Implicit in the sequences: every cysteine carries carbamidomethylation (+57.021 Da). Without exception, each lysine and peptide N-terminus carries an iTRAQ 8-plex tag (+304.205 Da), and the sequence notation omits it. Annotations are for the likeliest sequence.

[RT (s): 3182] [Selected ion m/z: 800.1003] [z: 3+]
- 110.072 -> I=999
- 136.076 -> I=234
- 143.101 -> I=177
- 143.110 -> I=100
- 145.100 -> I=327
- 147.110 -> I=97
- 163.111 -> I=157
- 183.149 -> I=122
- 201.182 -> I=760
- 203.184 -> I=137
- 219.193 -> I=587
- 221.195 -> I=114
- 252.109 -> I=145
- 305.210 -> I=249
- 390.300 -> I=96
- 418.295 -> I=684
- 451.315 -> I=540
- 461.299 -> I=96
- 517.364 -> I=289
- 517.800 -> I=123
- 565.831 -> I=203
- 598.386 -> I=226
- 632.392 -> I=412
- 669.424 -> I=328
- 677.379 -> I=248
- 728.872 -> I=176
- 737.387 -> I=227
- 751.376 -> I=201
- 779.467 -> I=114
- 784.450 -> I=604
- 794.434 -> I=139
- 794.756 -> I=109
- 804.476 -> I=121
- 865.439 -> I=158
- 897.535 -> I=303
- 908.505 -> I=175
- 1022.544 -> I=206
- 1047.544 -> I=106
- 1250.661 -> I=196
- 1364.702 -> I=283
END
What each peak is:
  451.315 y1
  598.386 y2
  669.424 y3
  784.450 y4
  897.535 y5
  517.800 y6++
  418.295 b1
  517.364 b2
  632.392 b3
  779.467 b4
  908.505 b5
  1022.544 b6
  1250.661 b8
  1364.702 b9
  751.376 b10++
  865.439 b12++
  737.387 y10-NH3++
  390.300 a1
  252.109 internal NH
  110.072 imm. H
  305.210 whole tag
Interpretation: LVDFENLDNHIDAFK
Match probability: 0.99
Explained intensity: 62%
Cleavages seen: 13 of 14
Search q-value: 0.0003
Order not shown by the fragments: L7-D8

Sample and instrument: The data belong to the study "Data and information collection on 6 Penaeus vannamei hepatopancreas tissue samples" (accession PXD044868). Organism(s): Penaeus vannamei. Conditions of this sample: material: hepatopancreas; treatment: white spot syndrome virus infection; time: 12 h post infection. Protein digestion was performed with trypsin. Tandem mass spectra were obtained on Q Exactive HF.